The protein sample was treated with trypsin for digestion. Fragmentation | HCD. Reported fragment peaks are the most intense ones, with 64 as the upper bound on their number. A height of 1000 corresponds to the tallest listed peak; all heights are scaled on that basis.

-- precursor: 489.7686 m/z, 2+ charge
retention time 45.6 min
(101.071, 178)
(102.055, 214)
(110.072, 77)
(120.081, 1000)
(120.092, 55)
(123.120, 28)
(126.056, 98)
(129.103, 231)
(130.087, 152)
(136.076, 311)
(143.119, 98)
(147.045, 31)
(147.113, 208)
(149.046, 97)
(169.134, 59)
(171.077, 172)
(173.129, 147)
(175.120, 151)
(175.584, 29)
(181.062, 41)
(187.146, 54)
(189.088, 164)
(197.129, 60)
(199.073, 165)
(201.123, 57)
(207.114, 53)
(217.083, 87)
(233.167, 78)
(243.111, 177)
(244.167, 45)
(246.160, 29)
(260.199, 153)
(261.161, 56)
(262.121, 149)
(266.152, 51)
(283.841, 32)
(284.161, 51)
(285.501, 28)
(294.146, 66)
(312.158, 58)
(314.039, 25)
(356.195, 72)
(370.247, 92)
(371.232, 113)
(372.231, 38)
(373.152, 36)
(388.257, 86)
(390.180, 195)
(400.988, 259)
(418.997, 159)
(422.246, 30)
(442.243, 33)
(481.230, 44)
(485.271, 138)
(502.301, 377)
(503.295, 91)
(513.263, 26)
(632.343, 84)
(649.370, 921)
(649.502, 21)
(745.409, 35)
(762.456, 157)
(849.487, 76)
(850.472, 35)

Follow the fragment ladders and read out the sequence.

With m/z 489.7686 and charge 2+, the precursor has a neutral mass of 977.523 Da.

y series, C-terminal residue first, counted from water plus a proton (19.018):
y1 147.113: +128.095 = K
y2 260.199: +113.086 = L/I
y3 388.257: +128.058 = Q
y4 502.301: +114.044 = N
y5 649.370: +147.069 = F
y6 762.456: +113.086 = L/I
y7 849.487: +87.031 = S
The gap from the last y ion to the whole peptide (MH+) is 129.04, which corresponds to E

Match: ESIFNQLK, calculated mass 977.518 Da. Telling L from I takes more than these masses.

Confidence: 99%
Ion assignments: Imm-Q at 101.071; a1 at 102.055; Imm-F at 120.081; y1-H2O at 129.103; y1-NH3 at 130.087; y1 at 147.113; internal-SI-CO at 173.129; a2 at 189.088; b2-H2O at 199.073; internal-SI at 201.123; b2 at 217.083; internal-IF-CO at 233.167; internal-NQ at 243.111; y2 at 260.199; internal-IF at 261.161; internal-FN at 262.121; b3-H2O at 312.158; internal-NQL at 356.195; y3-H2O at 370.247; y3-NH3 at 371.232; y3 at 388.257; internal-FNQ at 390.180; y4-NH3 at 485.271; y4 at 502.301; y5-NH3 at 632.343; y5 at 649.370; y6 at 762.456; y7 at 849.487